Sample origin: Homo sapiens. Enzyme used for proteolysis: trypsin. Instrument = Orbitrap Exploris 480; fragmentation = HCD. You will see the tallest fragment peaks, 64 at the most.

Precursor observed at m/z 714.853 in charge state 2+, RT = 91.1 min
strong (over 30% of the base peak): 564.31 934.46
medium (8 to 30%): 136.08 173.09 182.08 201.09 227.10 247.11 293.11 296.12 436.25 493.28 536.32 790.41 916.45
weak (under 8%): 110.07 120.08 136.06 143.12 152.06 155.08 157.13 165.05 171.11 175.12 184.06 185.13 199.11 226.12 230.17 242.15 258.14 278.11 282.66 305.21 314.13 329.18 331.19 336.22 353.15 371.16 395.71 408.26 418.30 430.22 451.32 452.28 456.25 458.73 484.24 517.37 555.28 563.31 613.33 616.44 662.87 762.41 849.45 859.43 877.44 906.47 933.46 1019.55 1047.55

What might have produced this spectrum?
[+304.2071]-MGAPESGLAEY
Reliability: high

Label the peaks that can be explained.
b3 at 564.31; b7 at 934.46; y2-H2O at 293.11; b2 at 493.28; y1 at 182.08; int. PES-H2O at 296.12; int. AE at 201.09; a3 at 536.32; int. AE-CO at 173.09; b1 at 436.25; int. PE at 227.10; b5 at 790.41; Y immonium at 136.08; b7-H2O at 916.45; b6 at 877.44; intact tag at 305.21; int. PE-CO at 199.11; int. SGL at 258.14; a5 at 762.41; b8 at 1047.55; a1 at 408.26; int. GL at 171.11; int. GL-CO at 143.12; int. LA at 185.13; int. PES at 314.13; a7 at 906.47; a8 at 1019.55; int. PESG at 371.16; a6 at 849.45; int. PESGLA at 555.28; int. GLA at 242.15; b6-H2O at 859.43; int. LA-CO at 157.13; int. SGLA at 329.18; int. PESGL at 484.24; int. GAP at 226.12

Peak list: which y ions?
y1.

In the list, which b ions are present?
b1, b2, b3, b5, b6, b7 and b8.

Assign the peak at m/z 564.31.
Peak m/z 564.31 -> b3: the first 3 residues (MGA), charge 1+.

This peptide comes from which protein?
Ferritin heavy chain (FTH1, P02794), residues 159 to 169.